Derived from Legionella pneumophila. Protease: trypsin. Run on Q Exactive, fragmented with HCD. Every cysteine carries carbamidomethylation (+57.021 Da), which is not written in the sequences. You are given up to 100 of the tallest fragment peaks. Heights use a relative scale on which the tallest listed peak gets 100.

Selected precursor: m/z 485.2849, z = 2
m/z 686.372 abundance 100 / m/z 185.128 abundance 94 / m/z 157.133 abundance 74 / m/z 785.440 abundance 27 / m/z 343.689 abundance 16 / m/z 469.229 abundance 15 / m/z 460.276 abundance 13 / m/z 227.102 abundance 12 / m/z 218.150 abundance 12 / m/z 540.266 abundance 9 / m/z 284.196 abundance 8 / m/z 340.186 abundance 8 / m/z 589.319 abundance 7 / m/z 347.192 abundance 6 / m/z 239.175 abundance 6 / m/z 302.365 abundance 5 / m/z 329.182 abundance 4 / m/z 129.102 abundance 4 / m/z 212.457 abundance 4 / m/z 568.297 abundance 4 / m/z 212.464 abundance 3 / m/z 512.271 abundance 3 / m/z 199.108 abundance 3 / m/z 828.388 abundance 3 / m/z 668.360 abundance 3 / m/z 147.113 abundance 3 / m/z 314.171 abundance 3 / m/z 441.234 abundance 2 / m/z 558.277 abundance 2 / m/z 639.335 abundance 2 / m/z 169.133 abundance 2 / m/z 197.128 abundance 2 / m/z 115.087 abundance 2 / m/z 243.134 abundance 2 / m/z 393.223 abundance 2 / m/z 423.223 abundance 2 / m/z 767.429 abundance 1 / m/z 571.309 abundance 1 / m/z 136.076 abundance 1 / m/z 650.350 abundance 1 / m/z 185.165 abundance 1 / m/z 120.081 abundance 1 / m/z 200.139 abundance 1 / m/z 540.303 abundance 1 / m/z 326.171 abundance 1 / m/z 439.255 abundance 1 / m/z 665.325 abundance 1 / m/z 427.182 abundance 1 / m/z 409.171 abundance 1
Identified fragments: 686.372 y6, 185.128 b2, 157.133 a2, 785.440 y7, 343.689 y6 2+, 469.229 internal PELE, 460.276 y4, 227.102 internal PE, 218.150 y2, 540.266 internal PELEA, 284.196 b3, 340.186 internal PEL, 589.319 y5, 347.192 y3, 329.182 y3-H2O, 129.102 y1-H2O, 199.108 internal PE-CO, 668.360 y6-H2O, 147.113 y1, 314.171 internal LEA, 169.133 internal VP-CO, 197.128 internal VP, 243.134 internal EL, 393.223 y7 2+, 767.429 y7-H2O, 571.309 y5-H2O, 200.139 y2-H2O, 326.171 internal VPE, 439.255 internal IVPE
Interpretation: AIVPELEAK (confident)
Modifications: none | Elemental formula: C44H76N10O14 | Matched intensity: 90% | Cleavages seen: 7 of 8 | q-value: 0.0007 | Cleavage: one end was not made by the enzyme | Order not fixed by the main ion series: A1-I2